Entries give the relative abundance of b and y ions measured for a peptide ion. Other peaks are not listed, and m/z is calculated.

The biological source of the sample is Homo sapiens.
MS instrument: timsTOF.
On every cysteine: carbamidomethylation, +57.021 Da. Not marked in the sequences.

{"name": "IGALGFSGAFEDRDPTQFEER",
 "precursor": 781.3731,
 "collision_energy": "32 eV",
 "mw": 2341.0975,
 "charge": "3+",
 "mz_array": [242.15, 304.16, 355.23, 412.26, 559.32, 580.27, 646.80, 708.33, 718.84, 784.85, 817.89, 820.37, 848.88, 892.40, 906.43, 955.46, 965.93, 994.44, 1019.98, 1050.98, 1086.50, 1115.01, 1639.73],
 "intensity_array": [40, 37, 27, 77, 93, 17, 38, 28, 45, 48, 54, 39, 58, 100, 50, 61, 38, 89, 55, 41, 20, 66, 21],
 "assignment": ["b3", "y2", "b4", "b5", "b6", "y4", "y10(2+)", "y5", "b14(2+)", "y12(2+)", "b16(2+)", "y13(2+)", "y14(2+)", "y15(2+)", "y7", "b18(2+)", "y16(2+)", "y17(2+)", "b19(2+)", "y18(2+)", "y19(2+)", "y20(2+)", "y13"]}

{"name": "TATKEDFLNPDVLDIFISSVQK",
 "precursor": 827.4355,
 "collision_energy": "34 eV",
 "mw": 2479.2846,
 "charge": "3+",
 "mz_array": [275.17, 374.24, 397.19, 461.27, 461.27, 510.75, 531.28, 548.30, 559.28, 616.79, 624.86, 646.30, 661.39, 666.33, 722.87, 730.90, 780.38, 787.92, 793.37, 808.46, 836.93, 906.46, 910.46, 921.54, 967.00, 975.51, 1010.52, 1020.50, 1036.57, 1054.03, 1103.57, 1149.65, 1154.61, 1232.58, 1248.72, 1331.65],
 "intensity_array": [9, 26, 30, 40, 16, 35, 13, 24, 28, 34, 29, 26, 43, 40, 30, 100, 20, 10, 28, 54, 21, 12, 16, 27, 24, 25, 26, 25, 25, 20, 14, 28, 46, 27, 12, 6],
 "assignment": ["y2", "y3", "b7(2+)", "y4", "y8(2+)", "b9(2+)", "b5", "y5", "b10(2+)", "b11(2+)", "y11(2+)", "b6", "y6", "b12(2+)", "b13(2+)", "y13(2+)", "b14(2+)", "y14(2+)", "b7", "y7", "b15(2+)", "b8", "b16(2+)", "y8", "b17(2+)", "y17(2+)", "b18(2+)", "b9", "y9", "b19(2+)", "b20(2+)", "y10", "y20(2+)", "b11", "y11", "b12"]}

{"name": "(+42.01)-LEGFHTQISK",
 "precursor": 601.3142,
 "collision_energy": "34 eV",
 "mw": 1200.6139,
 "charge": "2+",
 "mz_array": [285.14, 342.17, 347.23, 475.29, 489.23, 576.34, 626.29, 713.39, 727.34, 855.40, 860.46, 917.48, 968.48, 1046.53, 1055.52],
 "intensity_array": [30, 39, 30, 21, 24, 23, 20, 100, 9, 14, 19, 30, 19, 19, 16],
 "assignment": ["b2", "b3", "y3", "y4", "b4", "y5", "b5", "y6", "b6", "b7", "y7", "y8", "b8", "y9", "b9"]}

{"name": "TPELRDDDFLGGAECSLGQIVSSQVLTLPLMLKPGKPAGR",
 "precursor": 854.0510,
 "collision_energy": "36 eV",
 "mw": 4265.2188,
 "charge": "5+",
 "mz_array": [299.17, 356.68, 400.23, 405.75, 471.71, 545.25, 601.79, 630.30, 632.88, 658.81, 682.40, 689.42, 694.33, 712.36, 739.95, 758.85, 796.49, 810.49, 846.02, 882.38, 910.05, 923.58, 938.92, 942.42, 953.57, 967.43, 997.08, 1031.46, 1046.62, 1088.00, 1089.48, 1103.16, 1137.54, 1167.19, 1167.70, 1202.57, 1259.59, 1264.76, 1288.60, 1316.61, 1387.65],
 "intensity_array": [79, 41, 76, 83, 93, 54, 90, 46, 57, 49, 25, 66, 30, 43, 71, 54, 69, 24, 98, 57, 52, 29, 44, 30, 49, 51, 100, 49, 39, 55, 46, 27, 52, 62, 38, 66, 30, 26, 42, 28, 31],
 "assignment": ["b5(2+)", "b6(2+)", "y4", "y8(2+)", "b8(2+)", "b9(2+)", "b10(2+)", "b11(2+)", "y12(2+)", "b12(2+)", "y7", "y13(2+)", "b13(2+)", "b6", "y14(2+)", "b14(2+)", "y15(2+)", "y8", "y16(2+)", "b16(2+)", "y17(2+)", "y9", "b17(2+)", "b8", "y18(2+)", "b18(2+)", "y19(2+)", "b19(2+)", "y20(2+)", "b20(2+)", "b9", "y21(2+)", "b21(2+)", "y22(2+)", "y11", "b10", "b11", "y12", "b24(2+)", "b12", "b13"]}

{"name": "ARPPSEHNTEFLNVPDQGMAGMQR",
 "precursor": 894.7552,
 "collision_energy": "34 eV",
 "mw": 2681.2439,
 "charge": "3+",
 "mz_array": [445.22, 491.24, 545.74, 560.26, 562.28, 595.28, 633.80, 690.34, 747.36, 750.34, 782.37, 796.89, 878.40, 889.43, 902.93, 966.96, 993.42, 1090.48, 1096.51, 1189.55, 1228.06, 1303.59],
 "intensity_array": [60, 18, 52, 46, 85, 58, 100, 34, 48, 18, 40, 52, 14, 80, 56, 45, 32, 63, 58, 16, 35, 33],
 "assignment": ["b8(2+)", "y4", "y10(2+)", "b10(2+)", "y5", "y11(2+)", "b11(2+)", "b12(2+)", "b13(2+)", "y7", "y14(2+)", "b14(2+)", "y8", "b8", "b16(2+)", "b17(2+)", "y9", "y10", "b20(2+)", "y11", "y22(2+)", "y12"]}

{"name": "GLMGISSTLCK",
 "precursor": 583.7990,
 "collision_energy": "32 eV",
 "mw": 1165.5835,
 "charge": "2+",
 "mz_array": [302.15, 307.14, 359.17, 420.23, 472.26, 521.28, 559.29, 608.31, 695.34, 808.42, 865.44, 996.49],
 "intensity_array": [31, 56, 45, 44, 60, 27, 44, 64, 63, 58, 100, 60],
 "assignment": ["b3", "y2", "b4", "y3", "b5", "y4", "b6", "y5", "y6", "y7", "y8", "y9"]}

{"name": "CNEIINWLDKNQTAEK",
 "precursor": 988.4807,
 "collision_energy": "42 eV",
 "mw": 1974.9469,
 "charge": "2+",
 "mz_array": [275.08, 404.12, 448.24, 517.21, 576.30, 630.29, 690.34, 744.33, 818.44, 933.46, 1046.55, 1158.52, 1346.67, 1459.75],
 "intensity_array": [94, 100, 42, 79, 63, 55, 39, 40, 30, 100, 79, 63, 50, 59],
 "assignment": ["b2", "b3", "y4", "b4", "y5", "b5", "y6", "b6", "y7", "y8", "y9", "b9", "y11", "y12"]}

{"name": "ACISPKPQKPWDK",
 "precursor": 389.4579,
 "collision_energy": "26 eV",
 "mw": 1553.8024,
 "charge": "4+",
 "mz_array": [337.19, 432.19, 448.22, 545.27, 605.83, 673.37, 801.43, 898.48],
 "intensity_array": [96, 98, 100, 94, 96, 83, 98, 37],
 "assignment": ["y5(2+)", "b4", "y3", "y4", "y10(2+)", "y5", "y6", "y7"]}

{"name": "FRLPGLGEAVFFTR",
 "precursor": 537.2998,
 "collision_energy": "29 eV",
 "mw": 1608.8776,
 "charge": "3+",
 "mz_array": [276.17, 304.18, 371.22, 417.26, 423.24, 435.75, 471.26, 514.31, 520.80, 570.30, 571.34, 669.37, 684.42, 740.41, 741.44, 869.45, 870.48, 926.47, 941.52, 1039.56, 1040.59, 1096.58],
 "intensity_array": [26, 21, 28, 22, 11, 41, 22, 31, 22, 100, 16, 32, 22, 41, 26, 12, 9, 15, 12, 19, 14, 9],
 "assignment": ["y2", "b2", "b7(2+)", "b3", "y3", "b8(2+)", "b9(2+)", "b4", "b10(2+)", "y4", "b5", "y5", "b6", "y6", "b7", "y7", "b8", "y8", "b9", "y9", "b10", "y10"]}

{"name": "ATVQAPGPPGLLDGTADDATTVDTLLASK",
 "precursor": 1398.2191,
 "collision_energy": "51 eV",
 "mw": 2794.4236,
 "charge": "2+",
 "mz_array": [305.18, 400.22, 418.27, 471.26, 531.35, 625.33, 722.38, 747.42, 1217.65],
 "intensity_array": [54, 82, 45, 50, 68, 100, 50, 49, 37],
 "assignment": ["y3", "b4", "y4", "b5", "y5", "b7", "b8", "y7", "b13"]}